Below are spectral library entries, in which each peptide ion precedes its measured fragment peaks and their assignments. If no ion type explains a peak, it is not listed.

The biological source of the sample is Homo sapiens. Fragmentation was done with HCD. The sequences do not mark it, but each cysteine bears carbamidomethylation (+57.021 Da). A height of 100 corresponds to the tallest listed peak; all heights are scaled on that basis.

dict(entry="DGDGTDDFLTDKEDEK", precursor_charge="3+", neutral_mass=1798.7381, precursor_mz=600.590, MZ=[120.082,129.103,130.088,145.062,147.114,173.057,258.146,270.074,276.157,288.085,378.129,488.203,520.223,562.782,620.293,648.317,668.807,677.811,728.330,747.840,756.845,763.345,814.358,864.400,977.491,1124.557], RelativeIntensity=[39,44,18,67,27,100,69,21,74,30,15,8,10,25,21,30,9,42,43,21,75,33,46,60,46,18], assignment=["imm(F)","y1-H2O","y1-NH3","a2","y1","b2","y2-H2O","b3-H2O","y2","b3","DDF internal","DKED internal","y4","y9++","y10++","y5","y11-H2O++","y11++","y12++","y13-H2O++","y13++","y6","y14++","y7","y8","y9"])
Probability: 99%

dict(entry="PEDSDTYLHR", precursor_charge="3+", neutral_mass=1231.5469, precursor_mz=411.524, MZ=[86.097,88.040,102.055,110.072,136.076,156.593,175.119,199.108,203.067,213.135,227.102,251.149,294.666,295.151,312.178,342.130,425.263,429.164,446.221,503.736,526.178,544.190,588.324,627.225,645.235,689.370,804.401,891.437], RelativeIntensity=[46,8,7,12,100,4,41,18,2,5,14,3,3,3,54,12,58,5,3,3,3,18,23,14,8,9,4,3], assignment=["imm(L/I)","imm(D)","imm(E)","imm(H)","imm(Y)","y2++","y1","a2","DS internal","y3++","b2","LH internal","y4++","y2-NH3","y2","b3","y3","b4","y7++","y8++","b5-H2O","b5","y4","b6-H2O","b6","y5","y6","y7"])
Probability: 99%

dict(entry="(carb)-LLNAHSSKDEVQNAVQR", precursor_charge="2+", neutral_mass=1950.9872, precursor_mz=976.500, MZ=[175.119,303.177,384.225,455.262,587.328,592.315,715.389,749.375,784.891,785.393,814.460,889.937,898.464,943.501,967.489,967.986,1058.514,1186.609,1273.645,1360.682,1497.743,1498.746], RelativeIntensity=[38,9,22,18,8,16,10,44,24,25,17,14,29,34,18,81,34,17,47,100,27,30], assignment=["y1","y2","b3","b4","y5","b5","y6","y13++","y14++","y14++ isotope","y7","y16-NH3++","y16++","y8","precursor-H2O++","precursor-NH3++","y9","y10","y11","y12","y13","y13 isotope"])
Probability: 99%

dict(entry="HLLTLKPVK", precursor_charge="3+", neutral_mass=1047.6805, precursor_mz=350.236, MZ=[110.072,129.103,130.087,147.114,169.134,172.122,197.130,215.140,223.156,242.187,246.183,251.151,325.225,343.236,344.564,346.226,364.236,402.263,447.273,451.797,453.321,465.285,471.332,550.374,560.357,578.369,685.468,706.465], RelativeIntensity=[35,100,26,37,31,8,17,8,23,4,11,51,8,58,4,19,18,9,32,6,4,22,14,5,12,12,5,5], assignment=["imm(H)","y1-H2O","y1-NH3","y1","PV-CO internal","y3++","PV internal","LT internal","a2","LK internal","y2","b2","y3-H2O","y3","precursor-NH3+++","b3-H2O","b3","b7++","b4-H2O","b8++","y4-H2O","b4","y4","a5","b5-H2O","b5","y6","b6"])
Probability: 99%

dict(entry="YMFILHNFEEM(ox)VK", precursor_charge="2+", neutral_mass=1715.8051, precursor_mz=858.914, MZ=[110.072,120.081,129.103,130.086,136.076,147.113,233.166,246.182,261.160,267.117,295.112,393.217,442.180,493.244,522.260,525.241,527.273,555.266,581.785,679.863,711.861,798.370,826.911,848.414,912.412,985.477,1049.474,1098.555,1162.565,1211.647], RelativeIntensity=[20,40,36,18,53,35,16,17,16,65,100,14,95,11,15,19,20,26,11,19,21,13,48,31,30,54,68,45,43,11], assignment=["imm(H)","imm(F)","y1-H2O","y1-NH3","imm(Y)","y1","FI-CO internal","y2","FI internal","a2","b2","y3","b3","y8-CH4SO++","y4","y8++","a4","b4","y9++","y11-CH4SO++","y11++","y6","precursor-CH4SO++","y7-CH4SO","y7","y8-CH4SO","y8","y9-CH4SO","y9","y10-CH4SO"])
Probability: 99%